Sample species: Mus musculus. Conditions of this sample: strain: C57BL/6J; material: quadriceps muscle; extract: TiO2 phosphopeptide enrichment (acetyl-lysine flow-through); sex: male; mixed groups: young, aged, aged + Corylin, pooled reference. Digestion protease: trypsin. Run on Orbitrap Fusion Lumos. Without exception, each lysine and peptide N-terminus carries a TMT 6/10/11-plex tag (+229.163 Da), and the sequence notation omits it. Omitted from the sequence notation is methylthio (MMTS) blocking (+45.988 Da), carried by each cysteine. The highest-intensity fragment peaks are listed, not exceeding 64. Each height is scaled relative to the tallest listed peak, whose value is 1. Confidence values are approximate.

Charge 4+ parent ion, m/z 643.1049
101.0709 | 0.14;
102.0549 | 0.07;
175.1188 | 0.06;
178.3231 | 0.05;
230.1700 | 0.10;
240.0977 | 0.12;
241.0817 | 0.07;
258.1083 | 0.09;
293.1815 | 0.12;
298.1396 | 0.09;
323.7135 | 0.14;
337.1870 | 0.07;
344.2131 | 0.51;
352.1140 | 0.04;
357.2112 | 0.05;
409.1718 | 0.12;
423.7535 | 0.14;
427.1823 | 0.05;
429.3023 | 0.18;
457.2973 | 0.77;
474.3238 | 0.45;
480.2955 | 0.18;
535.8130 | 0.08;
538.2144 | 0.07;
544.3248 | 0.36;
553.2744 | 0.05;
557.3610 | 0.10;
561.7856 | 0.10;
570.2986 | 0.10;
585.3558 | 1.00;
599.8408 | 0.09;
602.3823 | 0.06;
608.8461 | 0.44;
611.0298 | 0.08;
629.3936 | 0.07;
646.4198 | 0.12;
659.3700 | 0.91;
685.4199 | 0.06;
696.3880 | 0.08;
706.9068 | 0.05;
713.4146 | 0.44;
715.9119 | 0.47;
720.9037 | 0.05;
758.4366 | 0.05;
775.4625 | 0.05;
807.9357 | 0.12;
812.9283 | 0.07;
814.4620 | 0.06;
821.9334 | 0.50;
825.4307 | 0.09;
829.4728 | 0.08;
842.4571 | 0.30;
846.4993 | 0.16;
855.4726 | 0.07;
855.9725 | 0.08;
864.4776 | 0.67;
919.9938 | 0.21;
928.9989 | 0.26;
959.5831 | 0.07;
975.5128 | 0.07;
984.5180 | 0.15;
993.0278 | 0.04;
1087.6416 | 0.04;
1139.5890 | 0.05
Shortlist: {"NLQQEIS[Dehydrated]DLTEQIAEGGKR": "75%", "NLQQEISD[Dehydrated]LTEQIAEGGKR": "15%"}
The site of the modification is ambiguous.
Fragment matches, assuming the first:
101.0709 | 0.14 immonium Q;
102.0549 | 0.07 immonium E;
175.1188 | 0.06 y1;
178.3231 | 0.05 none;
230.1700 | 0.10 whole tag;
240.0977 | 0.12 int. QE-18;
241.0817 | 0.07 none;
258.1083 | 0.09 int. QE;
293.1815 | 0.12 none;
298.1396 | 0.09 int. IS[Dehydrated]D;
323.7135 | 0.14 y4(2+);
337.1870 | 0.07 none;
344.2131 | 0.51 b1;
352.1140 | 0.04 none;
357.2112 | 0.05 none;
409.1718 | 0.12 none;
423.7535 | 0.14 y6(2+);
427.1823 | 0.05 int. EIS[Dehydrated]D;
429.3023 | 0.18 a2;
457.2973 | 0.77 b2;
474.3238 | 0.45 none;
480.2955 | 0.18 y7(2+);
535.8130 | 0.08 y8-17(2+);
538.2144 | 0.07 none;
544.3248 | 0.36 y8(2+);
553.2744 | 0.05 none;
557.3610 | 0.10 a3;
561.7856 | 0.10 none;
570.2986 | 0.10 none;
585.3558 | 1.00 b3;
599.8408 | 0.09 y9-18(2+);
602.3823 | 0.06 none;
608.8461 | 0.44 y9(2+);
611.0298 | 0.08 none;
629.3936 | 0.07 y4-17;
646.4198 | 0.12 y4;
659.3700 | 0.91 y10(2+);
685.4199 | 0.06 a4;
696.3880 | 0.08 b4-17;
706.9068 | 0.05 y11-18(2+);
713.4146 | 0.44 b4;
715.9119 | 0.47 y11(2+);
720.9037 | 0.05 none;
758.4366 | 0.05 y5-17;
775.4625 | 0.05 y5;
807.9357 | 0.12 y13(2+);
812.9283 | 0.07 none;
814.4620 | 0.06 a5;
821.9334 | 0.50 none;
825.4307 | 0.09 b5-17;
829.4728 | 0.08 y6-17;
842.4571 | 0.30 b5;
846.4993 | 0.16 y6;
855.4726 | 0.07 y14-18(2+);
855.9725 | 0.08 y14-17(2+);
864.4776 | 0.67 y14(2+);
919.9938 | 0.21 y15-18(2+);
928.9989 | 0.26 y15(2+);
959.5831 | 0.07 y7;
975.5128 | 0.07 none;
984.5180 | 0.15 y16-17(2+);
993.0278 | 0.04 y16(2+);
1087.6416 | 0.04 y8;
1139.5890 | 0.05 b8